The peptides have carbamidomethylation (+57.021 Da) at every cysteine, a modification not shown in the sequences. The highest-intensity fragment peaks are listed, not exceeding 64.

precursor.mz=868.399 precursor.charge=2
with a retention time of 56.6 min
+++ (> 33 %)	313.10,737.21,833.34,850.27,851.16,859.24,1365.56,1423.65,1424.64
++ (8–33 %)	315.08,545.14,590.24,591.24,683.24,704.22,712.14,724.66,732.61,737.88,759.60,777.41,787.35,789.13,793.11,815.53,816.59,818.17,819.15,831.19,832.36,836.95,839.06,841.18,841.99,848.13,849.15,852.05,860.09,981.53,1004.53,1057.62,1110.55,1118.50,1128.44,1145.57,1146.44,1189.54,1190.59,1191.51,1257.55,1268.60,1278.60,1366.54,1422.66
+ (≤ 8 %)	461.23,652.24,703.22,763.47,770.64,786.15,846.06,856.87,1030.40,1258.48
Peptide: ASLVSCNWDIEDAQK - 99%
Modified residues: only the fixed ones
Chemical formula: C73H114N20O27S
Calculated mass: 1734.7883 Da
Matched intensity: 24%
Bonds covered: 9 of 14
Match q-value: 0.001
Precursor neutral mass: 1734.783 Da
Residues the ladder does not order: S2-V4, D12-K15
Annotated peaks:
- y4, 461.23
- y5, 590.24
- y11(2+), 683.24
- y6, 703.22
- y7, 818.17
- y14(2+), 833.34
- parent-18(2+), 859.24
- y8, 1004.53
- y9, 1118.50
- b10-18, 1128.44
- b10, 1146.44
- b11-18, 1257.55
- y10, 1278.60
- y11, 1365.56
- y11 isotope, 1366.54

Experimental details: Digestion enzyme: trypsin. The spectra were recorded with CID fragmentation. The fragment scans are low resolution (about ±0.5 m/z).